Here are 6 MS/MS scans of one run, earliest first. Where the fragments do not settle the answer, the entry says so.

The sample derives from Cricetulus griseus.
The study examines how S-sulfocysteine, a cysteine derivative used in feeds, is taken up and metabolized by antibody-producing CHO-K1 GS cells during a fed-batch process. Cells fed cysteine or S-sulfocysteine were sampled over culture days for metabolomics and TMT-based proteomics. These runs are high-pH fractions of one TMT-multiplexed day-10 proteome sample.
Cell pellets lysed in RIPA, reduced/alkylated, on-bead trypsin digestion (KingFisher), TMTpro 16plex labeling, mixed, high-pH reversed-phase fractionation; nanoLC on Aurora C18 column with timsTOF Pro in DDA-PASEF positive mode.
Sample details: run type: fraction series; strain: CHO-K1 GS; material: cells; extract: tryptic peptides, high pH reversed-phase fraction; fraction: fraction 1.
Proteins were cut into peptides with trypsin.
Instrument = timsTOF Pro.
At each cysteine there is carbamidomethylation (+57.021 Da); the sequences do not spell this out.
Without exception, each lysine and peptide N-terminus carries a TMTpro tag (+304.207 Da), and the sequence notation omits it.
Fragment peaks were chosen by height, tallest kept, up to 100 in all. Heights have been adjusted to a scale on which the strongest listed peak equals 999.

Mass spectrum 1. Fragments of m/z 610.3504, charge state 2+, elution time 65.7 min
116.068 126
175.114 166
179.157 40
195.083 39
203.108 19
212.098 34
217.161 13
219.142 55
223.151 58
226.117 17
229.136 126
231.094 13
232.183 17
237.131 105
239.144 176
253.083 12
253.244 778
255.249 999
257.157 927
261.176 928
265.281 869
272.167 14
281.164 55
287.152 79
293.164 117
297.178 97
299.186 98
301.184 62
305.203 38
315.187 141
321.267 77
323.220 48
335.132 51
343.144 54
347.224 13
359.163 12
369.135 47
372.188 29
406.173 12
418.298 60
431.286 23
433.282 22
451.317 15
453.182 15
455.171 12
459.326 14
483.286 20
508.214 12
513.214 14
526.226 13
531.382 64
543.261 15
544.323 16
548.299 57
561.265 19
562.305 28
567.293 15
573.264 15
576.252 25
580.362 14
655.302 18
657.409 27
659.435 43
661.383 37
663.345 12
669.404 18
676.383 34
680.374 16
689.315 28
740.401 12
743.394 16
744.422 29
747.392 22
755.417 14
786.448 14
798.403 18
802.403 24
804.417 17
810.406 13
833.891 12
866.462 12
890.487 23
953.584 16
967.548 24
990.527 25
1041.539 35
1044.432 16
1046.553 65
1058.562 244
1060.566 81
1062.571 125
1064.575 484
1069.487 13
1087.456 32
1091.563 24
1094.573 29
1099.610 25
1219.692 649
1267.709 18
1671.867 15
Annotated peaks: no assignments
Interpretation: no reliable match
Measured neutral mass: 1218.686 Da

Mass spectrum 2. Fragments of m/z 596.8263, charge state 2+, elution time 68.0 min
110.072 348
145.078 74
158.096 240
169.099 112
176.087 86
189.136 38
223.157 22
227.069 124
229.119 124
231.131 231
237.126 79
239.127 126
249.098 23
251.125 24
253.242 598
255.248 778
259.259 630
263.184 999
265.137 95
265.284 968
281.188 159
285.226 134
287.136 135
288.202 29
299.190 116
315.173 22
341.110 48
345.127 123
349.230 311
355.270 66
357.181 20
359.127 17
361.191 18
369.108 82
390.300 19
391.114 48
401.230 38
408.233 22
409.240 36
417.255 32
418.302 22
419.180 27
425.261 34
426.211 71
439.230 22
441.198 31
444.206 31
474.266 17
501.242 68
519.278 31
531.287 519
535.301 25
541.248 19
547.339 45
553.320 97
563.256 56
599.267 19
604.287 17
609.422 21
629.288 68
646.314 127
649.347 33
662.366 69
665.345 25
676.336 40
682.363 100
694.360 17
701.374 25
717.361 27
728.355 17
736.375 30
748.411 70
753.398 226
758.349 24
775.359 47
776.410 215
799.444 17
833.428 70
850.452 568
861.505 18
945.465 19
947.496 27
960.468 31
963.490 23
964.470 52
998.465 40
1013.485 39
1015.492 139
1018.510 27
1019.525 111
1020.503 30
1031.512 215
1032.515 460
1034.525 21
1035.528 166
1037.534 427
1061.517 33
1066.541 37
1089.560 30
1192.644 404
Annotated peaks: 288.20 y(2)+, 390.30 a(1)+, 418.30 b(1)+, 531.29 y(4)+, 547.34 b(2)+, 629.29 y(5)-NH3+, 646.31 y(5)+, 662.37 b(3)+, 748.41 a(4)+, 775.36 y(6)+, 776.41 b(4)+, 1192.64 parent+
Interpretation: LEDNELR (moderate)
Measured neutral mass: 1191.638 Da

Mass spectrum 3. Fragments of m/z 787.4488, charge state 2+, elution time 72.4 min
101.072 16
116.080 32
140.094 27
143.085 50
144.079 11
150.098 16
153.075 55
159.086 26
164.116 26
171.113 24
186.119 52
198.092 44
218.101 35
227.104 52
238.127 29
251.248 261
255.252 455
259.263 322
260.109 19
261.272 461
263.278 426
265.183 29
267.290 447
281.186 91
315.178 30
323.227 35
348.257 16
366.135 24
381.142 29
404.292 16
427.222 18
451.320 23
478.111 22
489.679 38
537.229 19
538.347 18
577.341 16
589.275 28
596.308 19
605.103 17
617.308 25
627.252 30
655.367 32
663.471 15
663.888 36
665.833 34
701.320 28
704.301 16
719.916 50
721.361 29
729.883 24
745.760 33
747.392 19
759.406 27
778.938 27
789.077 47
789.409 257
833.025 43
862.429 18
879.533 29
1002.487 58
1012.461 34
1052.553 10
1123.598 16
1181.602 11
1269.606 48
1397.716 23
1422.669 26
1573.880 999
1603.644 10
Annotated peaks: no assignments
Interpretation: no confident match
Measured neutral mass: 1572.883 Da

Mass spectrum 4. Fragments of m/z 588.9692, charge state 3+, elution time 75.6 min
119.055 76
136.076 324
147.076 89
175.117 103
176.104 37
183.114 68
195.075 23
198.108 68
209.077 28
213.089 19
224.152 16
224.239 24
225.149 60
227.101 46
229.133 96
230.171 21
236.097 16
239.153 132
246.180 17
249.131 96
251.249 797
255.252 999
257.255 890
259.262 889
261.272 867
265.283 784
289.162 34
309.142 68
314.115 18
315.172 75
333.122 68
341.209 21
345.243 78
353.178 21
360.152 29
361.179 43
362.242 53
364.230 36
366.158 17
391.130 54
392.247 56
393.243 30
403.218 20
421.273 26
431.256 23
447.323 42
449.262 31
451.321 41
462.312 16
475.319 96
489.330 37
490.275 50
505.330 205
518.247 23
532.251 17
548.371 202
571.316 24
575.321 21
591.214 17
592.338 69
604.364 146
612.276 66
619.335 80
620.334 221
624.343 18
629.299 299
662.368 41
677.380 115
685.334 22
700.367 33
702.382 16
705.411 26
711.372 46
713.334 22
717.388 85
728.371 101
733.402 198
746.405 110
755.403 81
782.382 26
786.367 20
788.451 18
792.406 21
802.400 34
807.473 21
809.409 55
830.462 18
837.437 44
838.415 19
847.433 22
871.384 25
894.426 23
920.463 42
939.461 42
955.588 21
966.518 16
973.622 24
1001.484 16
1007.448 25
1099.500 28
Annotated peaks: 175.12 y(1)+, 289.16 y(2)+, 392.25 b(1)+, 505.33 b(2)+, 532.25 y(4)+, 612.28 y(5)-NH3+, 629.30 y(5)+, 677.38 b(4)+, 728.37 y(6)+
Interpretation: SIDGCTVVPQDNR (moderate)
Measured neutral mass: 1763.886 Da

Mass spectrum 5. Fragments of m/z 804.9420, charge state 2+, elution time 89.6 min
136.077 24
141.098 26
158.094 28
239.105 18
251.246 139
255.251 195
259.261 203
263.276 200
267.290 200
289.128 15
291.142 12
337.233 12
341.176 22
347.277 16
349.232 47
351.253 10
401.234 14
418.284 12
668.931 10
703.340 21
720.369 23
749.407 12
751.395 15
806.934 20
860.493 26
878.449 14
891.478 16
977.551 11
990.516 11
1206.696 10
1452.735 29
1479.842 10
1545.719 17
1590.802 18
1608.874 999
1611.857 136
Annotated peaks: no assignments
Interpretation: no reliable match
Measured neutral mass: 1607.869 Da

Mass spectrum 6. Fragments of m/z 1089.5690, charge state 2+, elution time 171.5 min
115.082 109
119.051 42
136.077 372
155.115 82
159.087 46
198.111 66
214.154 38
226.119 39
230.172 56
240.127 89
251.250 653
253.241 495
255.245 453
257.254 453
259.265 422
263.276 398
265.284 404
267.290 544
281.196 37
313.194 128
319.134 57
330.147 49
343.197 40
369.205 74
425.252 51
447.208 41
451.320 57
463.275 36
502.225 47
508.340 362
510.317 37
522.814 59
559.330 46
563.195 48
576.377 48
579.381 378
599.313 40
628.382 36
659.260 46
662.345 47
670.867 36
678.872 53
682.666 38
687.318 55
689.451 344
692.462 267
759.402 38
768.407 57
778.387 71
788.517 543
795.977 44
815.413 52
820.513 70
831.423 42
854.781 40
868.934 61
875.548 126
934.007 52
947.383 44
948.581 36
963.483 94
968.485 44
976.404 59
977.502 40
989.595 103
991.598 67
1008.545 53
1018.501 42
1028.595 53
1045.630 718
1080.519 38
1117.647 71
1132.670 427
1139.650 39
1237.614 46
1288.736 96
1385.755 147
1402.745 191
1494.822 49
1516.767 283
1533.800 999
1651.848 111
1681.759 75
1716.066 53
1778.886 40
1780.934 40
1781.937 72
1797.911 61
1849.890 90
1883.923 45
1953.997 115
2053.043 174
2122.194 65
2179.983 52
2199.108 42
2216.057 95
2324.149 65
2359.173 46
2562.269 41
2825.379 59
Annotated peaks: no assignments
Interpretation: not identified
Measured neutral mass: 2177.123 Da
Some peaks fit a peptide that may have been co-isolated: ASLLVSNQNGNMYTSSVYGSLASVLAQYSPQQLAGK [z=4] - 451.32 y(1)+, 508.34 y(2)+, 579.38 y(3)+, 689.45 b(4)+, 692.46 y(4)+, 788.52 b(5)+, 875.55 b(6)+, 948.58 y(6)+, 989.60 b(7)+, 1045.63 y(7)+, 1117.65 b(8)+, 1132.67 y(8)+, 1494.82 y(11)+, 1533.80 b(12)+, 1797.91 b(14)+, 2122.19 y(18)+, 2562.27 b(22)+